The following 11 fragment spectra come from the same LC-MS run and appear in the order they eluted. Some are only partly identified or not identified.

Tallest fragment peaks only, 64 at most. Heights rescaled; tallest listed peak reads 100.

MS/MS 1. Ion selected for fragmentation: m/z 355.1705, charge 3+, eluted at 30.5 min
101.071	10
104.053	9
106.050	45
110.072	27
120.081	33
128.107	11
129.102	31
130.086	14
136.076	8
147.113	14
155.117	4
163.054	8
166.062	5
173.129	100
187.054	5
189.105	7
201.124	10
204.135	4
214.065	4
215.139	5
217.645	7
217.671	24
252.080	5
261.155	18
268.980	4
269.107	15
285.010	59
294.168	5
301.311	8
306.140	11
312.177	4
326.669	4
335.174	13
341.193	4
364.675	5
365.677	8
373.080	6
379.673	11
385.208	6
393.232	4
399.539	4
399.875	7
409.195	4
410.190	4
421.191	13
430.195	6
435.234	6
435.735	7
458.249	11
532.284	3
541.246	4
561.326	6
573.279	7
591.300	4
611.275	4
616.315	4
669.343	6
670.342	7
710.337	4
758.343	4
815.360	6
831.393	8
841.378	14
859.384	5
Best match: MHARDFTVS - 98%
Identified fragments: 106.05 = y1, 269.11 = b2, 611.28 = b5, 306.14 = b5^2, 758.34 = b6, 379.67 = b6^2, 859.38 = b7, 430.20 = b7^2, 841.38 = b7-18, 421.19 = b7-18^2, 831.39 = a7, 104.05 = imm(M), 110.07 = imm(H), 120.08 = imm(F)

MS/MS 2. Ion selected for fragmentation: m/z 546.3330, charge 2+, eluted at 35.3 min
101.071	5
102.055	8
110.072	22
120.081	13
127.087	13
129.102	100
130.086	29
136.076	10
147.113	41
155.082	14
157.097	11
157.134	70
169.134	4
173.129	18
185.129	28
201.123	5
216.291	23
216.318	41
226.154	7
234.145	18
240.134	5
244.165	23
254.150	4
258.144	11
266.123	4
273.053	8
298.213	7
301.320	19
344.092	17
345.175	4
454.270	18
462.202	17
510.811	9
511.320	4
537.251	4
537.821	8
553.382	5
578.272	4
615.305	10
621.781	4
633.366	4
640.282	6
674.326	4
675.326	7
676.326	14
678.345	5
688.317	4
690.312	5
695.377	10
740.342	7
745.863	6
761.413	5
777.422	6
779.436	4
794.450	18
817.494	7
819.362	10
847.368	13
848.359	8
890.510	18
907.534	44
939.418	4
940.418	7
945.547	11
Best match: AILVRYTQK - 99%
Identified fragments: 147.11 = y1, 695.38 = y5, 794.45 = y6, 907.53 = y7, 454.27 = y7^2, 510.81 = y8^2, 185.13 = b2, 298.21 = b3, 553.38 = b5, 817.49 = b7, 945.55 = b8, 129.10 = y1-18, 130.09 = y1-17, 258.14 = y2-17, 678.35 = y5-17, 777.42 = y6-17, 890.51 = y7-17, 157.13 = a2, 537.82 = precursor-17^2, 101.07 = imm(Q), 136.08 = imm(Y)

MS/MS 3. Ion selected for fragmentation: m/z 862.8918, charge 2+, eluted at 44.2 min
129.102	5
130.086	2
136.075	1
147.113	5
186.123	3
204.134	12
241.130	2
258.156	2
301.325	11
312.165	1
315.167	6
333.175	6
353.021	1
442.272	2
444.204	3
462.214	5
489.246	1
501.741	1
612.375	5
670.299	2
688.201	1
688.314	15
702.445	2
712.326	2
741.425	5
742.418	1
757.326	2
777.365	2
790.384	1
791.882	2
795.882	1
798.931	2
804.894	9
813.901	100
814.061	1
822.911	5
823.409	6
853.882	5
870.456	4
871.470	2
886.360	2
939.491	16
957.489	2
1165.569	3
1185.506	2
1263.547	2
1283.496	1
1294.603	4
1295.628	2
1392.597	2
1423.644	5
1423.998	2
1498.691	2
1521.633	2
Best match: TRALGLEES(ph)PEEEGK - 99%
Identified fragments: 147.11 = y1, 204.13 = y2, 333.18 = y3, 462.21 = y4, 688.31 = y6, 1283.50 = y11, 258.16 = b2, 442.27 = b4, 612.38 = b6, 741.43 = b7, 870.46 = b8, 1263.55 = b11, 1392.60 = b12, 1521.63 = b13, 129.10 = y1-18, 130.09 = y1-17, 186.12 = y2-18, 315.17 = y3-18, 444.20 = y4-18, 670.30 = y6-18, 757.33 = y7-98, 886.36 = y8-98, 1185.51 = y11-98, 241.13 = b2-17, 312.17 = b3-17, 939.49 = b9-98, 1165.57 = b11-98, 1294.60 = b12-98, 1423.64 = b13-98, 712.33 = b13-98^2, 813.90 = precursor-98^2, 853.88 = precursor-18^2

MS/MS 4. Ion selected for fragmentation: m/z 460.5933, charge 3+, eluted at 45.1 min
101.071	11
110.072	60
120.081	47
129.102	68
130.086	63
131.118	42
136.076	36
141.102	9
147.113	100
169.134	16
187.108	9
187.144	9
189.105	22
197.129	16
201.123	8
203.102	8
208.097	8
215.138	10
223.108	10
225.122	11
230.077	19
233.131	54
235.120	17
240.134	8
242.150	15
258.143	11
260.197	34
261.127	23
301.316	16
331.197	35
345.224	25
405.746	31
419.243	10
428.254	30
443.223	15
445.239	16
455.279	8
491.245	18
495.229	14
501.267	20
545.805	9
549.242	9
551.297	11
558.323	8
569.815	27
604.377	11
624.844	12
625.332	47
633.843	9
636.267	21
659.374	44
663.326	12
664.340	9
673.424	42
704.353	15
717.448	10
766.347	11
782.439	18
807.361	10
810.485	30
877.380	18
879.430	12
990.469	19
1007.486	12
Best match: LQNN(deam)VHGSVGIIK - 50%; alternatively LQN(deam)NVHGSVGIIK - 45%
Positional isomers that this scan does not fully resolve.
Identified fragments for the leading candidate: 147.11 = y1, 260.20 = y2, 187.14 = y3^2, 673.42 = y7, 810.49 = y8, 405.75 = y8^2, 455.28 = y9^2, 569.82 = y11^2, 633.84 = y12^2, 242.15 = b2, 1007.49 = b10, 129.10 = y1-18, 130.09 = y1-17, 624.84 = y12-18^2, 625.33 = y12-17^2, 225.12 = b2-17, 990.47 = b10-17, 101.07 = imm(Q), 110.07 = imm(H)

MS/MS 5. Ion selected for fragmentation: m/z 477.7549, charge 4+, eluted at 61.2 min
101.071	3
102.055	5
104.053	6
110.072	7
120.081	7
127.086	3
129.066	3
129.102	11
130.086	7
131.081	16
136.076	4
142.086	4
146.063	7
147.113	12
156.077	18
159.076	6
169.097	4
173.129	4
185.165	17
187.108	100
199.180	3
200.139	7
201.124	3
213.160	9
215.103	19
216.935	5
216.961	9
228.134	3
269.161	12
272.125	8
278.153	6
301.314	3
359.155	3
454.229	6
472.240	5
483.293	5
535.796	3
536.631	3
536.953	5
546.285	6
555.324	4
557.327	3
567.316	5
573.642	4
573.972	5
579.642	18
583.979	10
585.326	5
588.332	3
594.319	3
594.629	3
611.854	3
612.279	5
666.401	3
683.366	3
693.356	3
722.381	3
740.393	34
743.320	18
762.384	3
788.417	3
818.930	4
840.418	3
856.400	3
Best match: SALIDRPAPFFERSSSK - 85%; alternatively other - 15%
Identified fragments: 147.11 = y1, 693.36 = y6, 840.42 = y7, 762.38 = y13^2, 818.93 = y14^2, 546.29 = y14^3, 583.98 = y15^3, 159.08 = b2, 129.10 = y1-18, 130.09 = y1-17, 131.08 = a2, 102.06 = imm(E), 120.08 = imm(F)

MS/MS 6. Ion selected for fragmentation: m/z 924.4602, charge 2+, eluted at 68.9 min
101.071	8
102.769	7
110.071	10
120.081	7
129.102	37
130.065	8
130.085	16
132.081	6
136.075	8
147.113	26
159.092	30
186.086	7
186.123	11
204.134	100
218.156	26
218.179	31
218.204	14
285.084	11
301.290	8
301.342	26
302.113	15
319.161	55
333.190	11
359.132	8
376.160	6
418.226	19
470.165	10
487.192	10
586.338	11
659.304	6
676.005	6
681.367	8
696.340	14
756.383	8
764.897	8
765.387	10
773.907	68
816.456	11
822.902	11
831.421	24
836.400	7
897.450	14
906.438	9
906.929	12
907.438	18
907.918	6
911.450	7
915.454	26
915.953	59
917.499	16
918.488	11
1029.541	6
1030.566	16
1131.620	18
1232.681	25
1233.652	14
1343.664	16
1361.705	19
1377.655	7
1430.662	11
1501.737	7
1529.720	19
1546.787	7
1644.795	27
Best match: WN(deam)GQETTLTRELVDGK - 99%
Identified fragments: 147.11 = y1, 204.13 = y2, 319.16 = y3, 418.23 = y4, 816.46 = y7, 917.50 = y8, 1131.62 = y10, 1232.68 = y11, 1361.71 = y12, 681.37 = y12^2, 1546.79 = y14, 773.91 = y14^2, 831.42 = y15^2, 302.11 = b2, 359.13 = b3, 487.19 = b4, 659.30 = b11^2, 765.39 = b13^2, 1644.80 = b14, 822.90 = b14^2, 129.10 = y1-18, 130.09 = y1-17, 186.12 = y2-18, 764.90 = y14-18^2, 285.08 = b2-17, 470.17 = b4-17, 756.38 = b13-18^2, 915.45 = precursor-18^2, 915.95 = precursor-17^2, 186.09 = internal GQ, 101.07 = imm(Q), 159.09 = imm(W)

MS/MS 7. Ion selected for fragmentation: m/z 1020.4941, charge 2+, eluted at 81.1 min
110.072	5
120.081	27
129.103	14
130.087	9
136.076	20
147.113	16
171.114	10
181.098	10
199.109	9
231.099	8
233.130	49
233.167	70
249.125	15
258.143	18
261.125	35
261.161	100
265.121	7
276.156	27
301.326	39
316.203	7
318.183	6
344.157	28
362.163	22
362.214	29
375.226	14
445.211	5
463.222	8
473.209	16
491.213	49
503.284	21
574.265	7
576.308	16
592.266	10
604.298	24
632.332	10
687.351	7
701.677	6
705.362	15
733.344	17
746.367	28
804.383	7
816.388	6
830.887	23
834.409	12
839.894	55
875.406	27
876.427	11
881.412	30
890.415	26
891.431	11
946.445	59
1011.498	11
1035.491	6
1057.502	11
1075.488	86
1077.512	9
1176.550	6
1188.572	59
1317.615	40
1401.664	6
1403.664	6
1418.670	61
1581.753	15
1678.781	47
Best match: LFTPYTEIEAENEQVEK - 99%
Identified fragments: 147.11 = y1, 276.16 = y2, 375.23 = y3, 503.28 = y4, 632.33 = y5, 746.37 = y6, 875.41 = y7, 946.45 = y8, 1075.49 = y9, 1188.57 = y10, 1317.62 = y11, 1418.67 = y12, 1581.75 = y13, 1678.78 = y14, 839.89 = y14^2, 890.42 = y15^2, 261.16 = b2, 362.21 = b3, 129.10 = y1-18, 130.09 = y1-17, 258.14 = y2-18, 1401.66 = y12-17, 830.89 = y14-18^2, 881.41 = y15-18^2, 705.36 = b6-18, 834.41 = b7-18, 233.17 = a2, 1011.50 = precursor-18^2, 171.11 = internal TP-28, 181.10 = internal TP-18, 199.11 = internal TP, 231.10 = internal TE, 233.13 = internal PY-28, 249.13 = internal FT, 261.13 = internal PY, 265.12 = internal YT, 463.22 = internal TPYT, 491.21 = internal PYTE, 604.30 = internal PYTEI, 733.34 = internal PYTEIE, 120.08 = imm(F), 136.08 = imm(Y)

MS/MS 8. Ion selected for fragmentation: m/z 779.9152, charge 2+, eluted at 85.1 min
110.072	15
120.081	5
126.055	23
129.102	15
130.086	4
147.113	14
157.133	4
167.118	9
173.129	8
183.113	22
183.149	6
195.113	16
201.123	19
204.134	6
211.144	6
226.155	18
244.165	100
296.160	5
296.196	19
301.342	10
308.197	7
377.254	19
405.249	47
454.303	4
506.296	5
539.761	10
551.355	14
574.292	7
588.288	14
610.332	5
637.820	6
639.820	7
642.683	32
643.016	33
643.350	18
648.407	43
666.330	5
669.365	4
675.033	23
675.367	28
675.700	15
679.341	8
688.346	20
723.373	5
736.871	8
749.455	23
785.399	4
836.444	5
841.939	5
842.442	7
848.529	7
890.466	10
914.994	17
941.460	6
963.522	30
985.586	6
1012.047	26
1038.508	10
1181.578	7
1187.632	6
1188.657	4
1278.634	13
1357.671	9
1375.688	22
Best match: ALAAEEIRQMLEGK - 35%; alternatively other - 65%
Identified fragments: 147.11 = y1, 204.13 = y2, 129.10 = y1-18, 130.09 = y1-17, 688.35 = y6-17, 1357.67 = y12-17, 679.34 = y12-17^2, 167.12 = b2-18, 157.13 = a2

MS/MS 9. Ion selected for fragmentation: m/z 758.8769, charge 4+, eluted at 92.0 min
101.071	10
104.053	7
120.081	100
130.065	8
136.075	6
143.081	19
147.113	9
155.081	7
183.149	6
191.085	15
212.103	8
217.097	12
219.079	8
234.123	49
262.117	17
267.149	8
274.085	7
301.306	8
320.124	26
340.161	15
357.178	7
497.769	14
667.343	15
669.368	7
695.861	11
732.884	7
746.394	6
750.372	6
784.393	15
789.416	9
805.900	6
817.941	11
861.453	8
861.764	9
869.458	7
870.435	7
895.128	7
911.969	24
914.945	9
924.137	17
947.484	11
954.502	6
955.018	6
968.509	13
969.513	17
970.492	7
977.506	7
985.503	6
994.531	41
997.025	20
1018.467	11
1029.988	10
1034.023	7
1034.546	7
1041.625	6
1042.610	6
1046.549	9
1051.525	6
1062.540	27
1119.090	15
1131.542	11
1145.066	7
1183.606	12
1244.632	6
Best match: NFSTCLELGESLLQRQHQASDEIREK as its M+1 isotope - 90%
Identified fragments: 147.11 = y1, 789.42 = y6, 947.48 = y8, 869.46 = y14^2, 969.51 = y16^2, 1034.02 = y17^2, 1062.54 = y18^2, 1119.09 = y19^2, 746.39 = y19^3, 1183.61 = y20^2, 861.45 = y22^3, 895.13 = y23^3, 924.14 = y24^3, 262.12 = b2, 234.12 = a2, 101.07 = imm(Q), 120.08 = imm(F)

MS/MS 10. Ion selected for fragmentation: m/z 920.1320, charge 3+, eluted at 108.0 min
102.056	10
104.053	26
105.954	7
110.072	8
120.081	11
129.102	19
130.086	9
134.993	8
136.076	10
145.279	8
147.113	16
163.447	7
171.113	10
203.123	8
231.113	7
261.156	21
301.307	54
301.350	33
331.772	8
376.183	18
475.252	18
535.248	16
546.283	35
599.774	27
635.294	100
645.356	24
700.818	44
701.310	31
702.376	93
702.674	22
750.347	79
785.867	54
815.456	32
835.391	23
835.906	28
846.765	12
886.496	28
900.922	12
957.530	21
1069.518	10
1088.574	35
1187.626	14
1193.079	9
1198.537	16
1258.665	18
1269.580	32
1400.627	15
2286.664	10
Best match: LPGEGAALADACEAMVAVMAALGVAVDGGK as its M+1 isotope - 85%; alternatively other - 15%
Identified fragments: 147.11 = y1, 261.16 = y3, 376.18 = y4, 475.25 = y5, 546.28 = y6, 645.36 = y7, 702.38 = y8, 815.46 = y9, 886.50 = y10, 957.53 = y11, 1088.57 = y12, 1187.63 = y13, 1258.67 = y14, 1069.52 = b12, 1198.54 = b13, 1269.58 = b14, 1400.63 = b15, 129.10 = y1-18, 130.09 = y1-17, 171.11 = internal VA, 102.06 = imm(E), 104.05 = imm(M)

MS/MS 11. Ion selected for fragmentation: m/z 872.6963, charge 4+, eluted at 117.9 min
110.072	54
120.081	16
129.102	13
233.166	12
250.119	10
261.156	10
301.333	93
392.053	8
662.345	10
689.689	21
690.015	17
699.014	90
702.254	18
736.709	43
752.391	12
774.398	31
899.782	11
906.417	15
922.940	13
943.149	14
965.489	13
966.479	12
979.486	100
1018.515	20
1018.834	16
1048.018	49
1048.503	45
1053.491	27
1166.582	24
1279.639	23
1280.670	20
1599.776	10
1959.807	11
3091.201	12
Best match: LFADAEEEQRRLGANSGLHIIIFDEIDAICK as its M+1 isotope - 90%
Identified fragments: 250.12 = y2, 662.35 = y6, 906.42 = y8, 1053.49 = y9, 1166.58 = y10, 1279.64 = y11, 261.16 = b2, 922.94 = b17^2, 979.49 = b18^2, 1048.02 = b19^2, 699.01 = b19^3, 736.71 = b20^3, 774.40 = b21^3, 1018.52 = b27^3, 129.10 = y1-18, 233.17 = a2, 110.07 = imm(H), 120.08 = imm(F)

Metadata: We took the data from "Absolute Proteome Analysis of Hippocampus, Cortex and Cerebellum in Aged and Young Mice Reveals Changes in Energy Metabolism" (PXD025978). This sample is of Mus musculus origin. Sample conditions: strain: C57BL/10J; extract: SDS lysate, MED FASP LysC and trypsin digest. The protease here was trypsin. Acquired on Q Exactive HF with HCD.